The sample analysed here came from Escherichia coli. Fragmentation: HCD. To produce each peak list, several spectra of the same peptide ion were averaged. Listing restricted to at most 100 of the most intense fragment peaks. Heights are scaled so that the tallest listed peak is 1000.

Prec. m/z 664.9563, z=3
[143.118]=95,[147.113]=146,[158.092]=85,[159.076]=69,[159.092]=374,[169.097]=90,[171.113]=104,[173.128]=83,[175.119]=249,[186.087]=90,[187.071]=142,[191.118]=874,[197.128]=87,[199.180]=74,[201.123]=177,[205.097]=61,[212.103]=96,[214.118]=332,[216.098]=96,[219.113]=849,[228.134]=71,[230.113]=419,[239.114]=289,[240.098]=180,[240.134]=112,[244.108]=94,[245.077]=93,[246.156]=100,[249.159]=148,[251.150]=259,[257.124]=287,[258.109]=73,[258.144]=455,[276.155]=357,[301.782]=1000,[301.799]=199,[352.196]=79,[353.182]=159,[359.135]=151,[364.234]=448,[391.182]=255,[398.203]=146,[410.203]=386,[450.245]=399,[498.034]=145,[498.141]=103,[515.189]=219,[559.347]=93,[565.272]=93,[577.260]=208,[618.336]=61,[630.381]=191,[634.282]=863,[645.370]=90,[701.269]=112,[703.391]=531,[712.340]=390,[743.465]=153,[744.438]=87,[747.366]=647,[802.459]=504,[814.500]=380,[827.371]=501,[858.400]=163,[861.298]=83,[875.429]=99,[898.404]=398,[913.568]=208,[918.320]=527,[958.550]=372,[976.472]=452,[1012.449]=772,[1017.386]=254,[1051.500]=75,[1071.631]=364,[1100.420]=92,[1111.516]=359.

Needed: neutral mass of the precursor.
The value is 1991.847 Da, the product of (m/z − 1.00728) and 3.

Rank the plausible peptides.
FDHDWC[+57.0215]GVTQLGWDEK
Chance of being right: 0.99

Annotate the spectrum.
m/z 147.113: y1
m/z 159.092: imm. W
m/z 258.144: y2-H2O
m/z 276.155: y2
m/z 359.135: int. GWD
m/z 391.182: y3
m/z 515.189: b4
m/z 577.260: y4
m/z 634.282: y5
m/z 701.269: b5
m/z 747.366: y6
m/z 858.400: y7-NH3
m/z 861.298: b6
m/z 875.429: y7
m/z 918.320: b7
m/z 976.472: y8
m/z 1017.386: b8
m/z 1100.420: b9-H2O